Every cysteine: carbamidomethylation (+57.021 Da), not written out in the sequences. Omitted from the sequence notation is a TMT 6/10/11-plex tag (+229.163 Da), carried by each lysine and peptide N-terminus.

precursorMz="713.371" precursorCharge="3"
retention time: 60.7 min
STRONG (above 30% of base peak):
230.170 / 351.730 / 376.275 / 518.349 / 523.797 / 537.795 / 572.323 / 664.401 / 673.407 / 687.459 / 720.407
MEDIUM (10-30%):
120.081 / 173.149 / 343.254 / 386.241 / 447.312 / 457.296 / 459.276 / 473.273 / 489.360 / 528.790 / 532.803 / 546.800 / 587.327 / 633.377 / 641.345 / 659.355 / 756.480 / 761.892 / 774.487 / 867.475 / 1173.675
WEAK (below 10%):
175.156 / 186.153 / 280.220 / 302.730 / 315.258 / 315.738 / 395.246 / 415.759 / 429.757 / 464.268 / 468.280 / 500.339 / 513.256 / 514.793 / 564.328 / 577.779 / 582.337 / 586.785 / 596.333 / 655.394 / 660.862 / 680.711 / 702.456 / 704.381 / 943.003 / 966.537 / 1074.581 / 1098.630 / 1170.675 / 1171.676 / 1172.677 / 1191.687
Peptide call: KDS(ph)SSEVFSDAAK (uncertain) or KDSS(ph)SEVFSDAAK (uncertain)
These differ only in where the modification sits.
Source protein: Rho GTPase-activating protein 21 (ARHGAP21, Q5T5U3)
Protein positions: 922-934
Protein's organism: Homo sapiens
Identified fragments under the best match: 376.28 -> y1, 447.31 -> y2, 518.35 -> y3, 633.38 -> y4, 720.41 -> y5, 867.48 -> y6, 966.54 -> y7, 702.46 -> b2, 351.73 -> b2²⁺, 586.79 -> b6²⁺, 500.34 -> y3-H2O, 386.24 -> b3-H3PO4²⁺, 429.76 -> b4-H3PO4²⁺, 473.27 -> b5-H3PO4²⁺, 513.26 -> b5-H2O²⁺, 1074.58 -> b6-H3PO4, 537.80 -> b6-H3PO4²⁺, 577.78 -> b6-H2O²⁺, 587.33 -> b7-H3PO4²⁺, 660.86 -> b8-H3PO4²⁺, 704.38 -> b9-H3PO4²⁺, 761.89 -> b10-H3PO4²⁺, 680.71 -> precursor-H3PO4³⁺, 120.08 -> Imm-F, 230.17 -> cleaved tag

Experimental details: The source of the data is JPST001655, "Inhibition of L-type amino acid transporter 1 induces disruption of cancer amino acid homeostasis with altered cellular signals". This one is from Homo sapiens. Conditions of this sample: material: biliary tract cancer cells; strain: KKU-100; time: 15 min; extract: Fe(III)-IMAC phosphopeptide enrichment. Digest: trypsin. Acquisition was done on Q Exactive.